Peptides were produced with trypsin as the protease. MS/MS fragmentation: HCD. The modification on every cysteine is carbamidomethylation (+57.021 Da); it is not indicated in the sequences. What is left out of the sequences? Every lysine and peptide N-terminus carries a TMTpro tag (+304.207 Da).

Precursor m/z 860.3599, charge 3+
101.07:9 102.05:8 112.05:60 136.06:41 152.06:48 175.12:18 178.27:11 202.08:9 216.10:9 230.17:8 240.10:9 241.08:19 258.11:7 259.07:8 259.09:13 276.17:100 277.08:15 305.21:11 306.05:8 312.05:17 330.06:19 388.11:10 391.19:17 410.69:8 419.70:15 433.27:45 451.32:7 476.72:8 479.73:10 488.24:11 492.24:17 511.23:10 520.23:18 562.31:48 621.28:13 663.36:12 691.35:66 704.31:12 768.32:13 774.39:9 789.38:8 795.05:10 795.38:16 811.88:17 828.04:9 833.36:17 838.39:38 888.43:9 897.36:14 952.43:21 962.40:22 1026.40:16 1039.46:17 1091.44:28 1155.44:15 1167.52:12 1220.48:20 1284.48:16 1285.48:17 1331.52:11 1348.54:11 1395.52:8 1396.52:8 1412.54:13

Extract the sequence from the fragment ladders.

Charge 3+ and m/z 860.3599 put the neutral mass of the precursor at 2578.058 Da.

For the y series, read from the C-terminus and start from water plus a proton (19.018):
y1 175.12: +156.10 = R
y2 276.17: +101.05 = T
y3 391.19: +115.02 = D
y4 492.24: +101.05 = T
y5 621.28: +129.04 = E
y6 768.32: +147.04 = M(+15.99)
y7 897.36: +129.04 = E
y8 1026.40: +129.04 = E
y9 1155.44: +129.04 = E
y10 1284.48: +129.04 = E
y11 1412.54: +128.06 = Q
From the last y ion to the whole peptide (MH+): 1166.53 = a gap, not read here

In the b series, reading runs from the N-terminus and begins at a proton (1.007):
b1 433.27: +432.26 = Q with the terminal +304.21
b2 562.31: +129.04 = E
b3 691.35: +129.04 = E
b4 838.39: +147.04 = M(+15.99)
b5 952.43: +114.04 = N
b6 1039.46: +87.03 = S
b7 1167.52: +128.06 = Q

Answer: the peptide is QEEM[Oxidation]NSQQEEEEM[Oxidation]ETDTR, with calculated mass 2578.061 Da.

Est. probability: 99%
Labelled peaks: 101.07 = imm(Q), 102.05 = imm(E), 175.12 = y1, 202.08 = internal-NS, 216.10 = internal-SQ, 240.10 = internal-QE-H2O, 241.08 = internal-EE-H2O, 258.11 = internal-QE, 259.07 = internal-EM[Oxidation]-H2O, 259.09 = internal-EE, 276.17 = y2, 277.08 = internal-EM[Oxidation], 305.21 = cleaved tag, 391.19 = y3, 433.27 = b1, 492.24 = y4, 562.31 = b2, 621.28 = y5, 663.36 = a3, 691.35 = b3, 704.31 = y6-CH4SO, 768.32 = y6, 774.39 = b4-CH4SO, 833.36 = y7-CH4SO, 838.39 = b4, 888.43 = b5-CH4SO, 897.36 = y7, 952.43 = b5, 962.40 = y8-CH4SO, 1026.40 = y8, 1039.46 = b6, 1091.44 = y9-CH4SO, 1155.44 = y9, 1167.52 = b7, 1220.48 = y10-CH4SO, 1284.48 = y10, 1285.48 = y10 M+1, 1348.54 = y11-CH4SO, 1395.52 = y11-NH3, 1396.52 = y11-NH3 M+1, 1412.54 = y11